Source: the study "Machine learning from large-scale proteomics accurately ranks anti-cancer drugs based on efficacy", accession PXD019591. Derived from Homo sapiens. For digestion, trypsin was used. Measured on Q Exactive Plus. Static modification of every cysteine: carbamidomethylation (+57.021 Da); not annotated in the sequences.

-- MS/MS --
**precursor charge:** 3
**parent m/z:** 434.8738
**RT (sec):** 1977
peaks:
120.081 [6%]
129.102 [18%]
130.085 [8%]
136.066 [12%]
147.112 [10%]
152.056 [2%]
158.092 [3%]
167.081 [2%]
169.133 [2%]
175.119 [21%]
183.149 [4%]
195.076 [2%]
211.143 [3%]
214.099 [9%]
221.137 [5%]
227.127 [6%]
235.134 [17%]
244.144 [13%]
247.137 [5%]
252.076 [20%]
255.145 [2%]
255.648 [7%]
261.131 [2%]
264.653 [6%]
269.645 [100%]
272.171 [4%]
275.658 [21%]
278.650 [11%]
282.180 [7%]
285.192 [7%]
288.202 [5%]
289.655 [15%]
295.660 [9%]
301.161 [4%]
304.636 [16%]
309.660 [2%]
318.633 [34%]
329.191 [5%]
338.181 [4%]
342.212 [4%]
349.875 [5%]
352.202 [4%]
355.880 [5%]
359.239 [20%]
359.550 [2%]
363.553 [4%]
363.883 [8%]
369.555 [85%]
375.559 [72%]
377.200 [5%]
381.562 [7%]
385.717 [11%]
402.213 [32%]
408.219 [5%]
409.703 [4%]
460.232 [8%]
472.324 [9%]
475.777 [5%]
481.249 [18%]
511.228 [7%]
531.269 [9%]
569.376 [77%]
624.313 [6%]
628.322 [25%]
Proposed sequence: SRS(+79.97)RS(+79.97)PLAIR
Est. probability: 0.75
Other possibilities: S(+79.97)RSRS(+79.97)PLAIR 0.20
These differ only in where the modification sits.
Neutral mass: 1301.600 Da
Fragment ions under the best match: 158.092 = y1-NH3, 175.119 = y1, 235.134 = b4-H3PO4++, 282.180 = PLA internal, 285.192 = y5++, 288.202 = y2, 318.633 = b5-H3PO4++, 342.212 = y3-NH3, 359.239 = y3, 402.213 = p-H3PO4+++, 472.324 = y4, 481.249 = y8-H3PO4++, 569.376 = y5